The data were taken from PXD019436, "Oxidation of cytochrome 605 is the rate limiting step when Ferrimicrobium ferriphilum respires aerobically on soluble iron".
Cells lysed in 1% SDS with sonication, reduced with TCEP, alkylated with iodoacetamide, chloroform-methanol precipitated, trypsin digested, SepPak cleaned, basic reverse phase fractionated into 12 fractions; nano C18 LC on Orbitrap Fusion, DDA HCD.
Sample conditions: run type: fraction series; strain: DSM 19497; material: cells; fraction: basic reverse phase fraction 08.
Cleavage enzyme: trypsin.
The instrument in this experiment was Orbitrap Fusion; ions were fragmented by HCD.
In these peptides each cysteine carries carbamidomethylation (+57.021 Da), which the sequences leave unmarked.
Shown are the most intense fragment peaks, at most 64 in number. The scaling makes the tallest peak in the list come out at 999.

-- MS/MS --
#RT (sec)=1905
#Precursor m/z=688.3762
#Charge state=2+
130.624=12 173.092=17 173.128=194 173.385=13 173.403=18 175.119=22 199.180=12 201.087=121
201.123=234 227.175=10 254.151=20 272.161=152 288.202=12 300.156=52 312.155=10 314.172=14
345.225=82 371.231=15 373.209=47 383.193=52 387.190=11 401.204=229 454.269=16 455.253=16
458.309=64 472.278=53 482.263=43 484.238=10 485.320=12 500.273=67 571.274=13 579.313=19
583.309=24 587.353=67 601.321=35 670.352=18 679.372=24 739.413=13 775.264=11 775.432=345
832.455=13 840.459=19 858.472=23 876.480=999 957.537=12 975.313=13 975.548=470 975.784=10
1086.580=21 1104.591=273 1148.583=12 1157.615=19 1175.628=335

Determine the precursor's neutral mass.
1374.738 Da, where the mass equals 2 times (m/z − 1.00728).

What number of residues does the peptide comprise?
It has 13 residues.

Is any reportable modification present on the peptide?
No, nothing to report.

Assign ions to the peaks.
- y1 +R, 175.119
- y2 +L, 288.202
- y3 +G, 345.225
- y4 +I, 458.309
- y5 +E, 587.353
- y7 +ST, 775.432
- y8 +T, 876.480
- y9 +V, 975.548
- y10 +E, 1104.591
- y11 +A, 1175.628
- b2 +SL, 201.123
- b3 +A, 272.161
- b4 +E, 401.204
- b5 +V, 500.273
- b6 +T, 601.321
- y8-H2O, 858.472
- y9-H2O, 957.537
- y10-H2O, 1086.580
- y11-H2O, 1157.615
- y11-H2O^2+, 579.313
- b3-H2O, 254.151
- b4-H2O, 383.193
- b5-H2O, 482.263
- b6-H2O, 583.309
- a2, 173.128
- a4, 373.209
- a5, 472.278
- prec-H2O^2+, 679.372
- int AE-CO, 173.092
- int AE, 201.087
- int AEV, 300.156
- int LAE, 314.172

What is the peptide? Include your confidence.
SLAEVTSTEIGLR (0.99)